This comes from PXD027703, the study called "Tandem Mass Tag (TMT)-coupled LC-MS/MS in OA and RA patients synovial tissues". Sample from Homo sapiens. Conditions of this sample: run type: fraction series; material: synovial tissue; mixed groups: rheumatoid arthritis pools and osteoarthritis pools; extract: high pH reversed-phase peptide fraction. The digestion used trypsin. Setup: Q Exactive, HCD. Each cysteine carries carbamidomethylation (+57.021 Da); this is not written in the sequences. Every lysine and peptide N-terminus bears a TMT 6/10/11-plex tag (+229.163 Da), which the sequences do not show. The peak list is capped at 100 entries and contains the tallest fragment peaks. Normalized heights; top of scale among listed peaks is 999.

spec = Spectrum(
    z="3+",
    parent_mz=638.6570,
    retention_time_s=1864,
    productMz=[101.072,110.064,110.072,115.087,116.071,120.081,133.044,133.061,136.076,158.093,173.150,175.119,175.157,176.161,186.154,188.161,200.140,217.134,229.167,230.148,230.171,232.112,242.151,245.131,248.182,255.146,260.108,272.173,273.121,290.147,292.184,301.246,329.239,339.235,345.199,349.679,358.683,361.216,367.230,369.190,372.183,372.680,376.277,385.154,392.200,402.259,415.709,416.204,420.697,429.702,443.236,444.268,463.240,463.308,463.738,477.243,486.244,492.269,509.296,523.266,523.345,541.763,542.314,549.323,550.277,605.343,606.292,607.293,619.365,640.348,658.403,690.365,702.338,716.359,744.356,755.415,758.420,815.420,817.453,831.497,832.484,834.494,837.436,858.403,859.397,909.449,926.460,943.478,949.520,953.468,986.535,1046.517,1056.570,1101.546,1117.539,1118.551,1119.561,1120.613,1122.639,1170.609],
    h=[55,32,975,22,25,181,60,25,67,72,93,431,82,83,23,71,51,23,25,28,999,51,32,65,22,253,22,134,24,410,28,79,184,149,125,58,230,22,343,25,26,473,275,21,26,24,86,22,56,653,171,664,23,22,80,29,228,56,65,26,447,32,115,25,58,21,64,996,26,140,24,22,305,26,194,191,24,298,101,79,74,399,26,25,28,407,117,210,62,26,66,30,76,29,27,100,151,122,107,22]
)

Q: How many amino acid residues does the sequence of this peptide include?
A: 14 residues long.

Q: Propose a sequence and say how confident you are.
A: DFDHNLQLCVGNPR
Reliability: confident, 99%

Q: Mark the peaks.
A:
m/z 175.12: y1
m/z 272.17: y2
m/z 443.24: y4
m/z 542.31: y5
m/z 702.34: y6
m/z 815.42: y7
m/z 943.48: y8
m/z 1056.57: y9
m/z 1170.61: y10
m/z 345.20: b1
m/z 492.27: b2
m/z 607.29: b3
m/z 744.36: b4
m/z 372.68: b4(2+)
m/z 858.40: b5
m/z 429.70: b5(2+)
m/z 486.24: b6(2+)
m/z 550.28: b7(2+)
m/z 158.09: y1-NH3
m/z 255.15: y2-NH3
m/z 369.19: y3-NH3
m/z 926.46: y8-NH3
m/z 463.74: y8-NH3(2+)
m/z 420.70: b5-H2O(2+)
m/z 953.47: b6-H2O
m/z 477.24: b6-H2O(2+)
m/z 541.76: b7-NH3(2+)
m/z 716.36: a4
m/z 232.11: int CV-CO
m/z 242.15: int LQ
m/z 260.11: int CV
m/z 101.07: Q immonium
m/z 110.07: H immonium
m/z 120.08: F immonium
m/z 133.04: C(cam) immonium
m/z 230.17: cleaved tag

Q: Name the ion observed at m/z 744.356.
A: Assignment for m/z 744.356: b4, i.e. the first 4 residues (DFDH), charge 1+.

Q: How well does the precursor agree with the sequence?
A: Referenced to the computed m/z of 638.6545, the error is +3.9 ppm.

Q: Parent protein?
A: Chymase (CMA1, P23946), residues 180 to 193.

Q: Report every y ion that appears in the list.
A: y1, y2, y4, y5, y6, y7, y8, y9 and y10.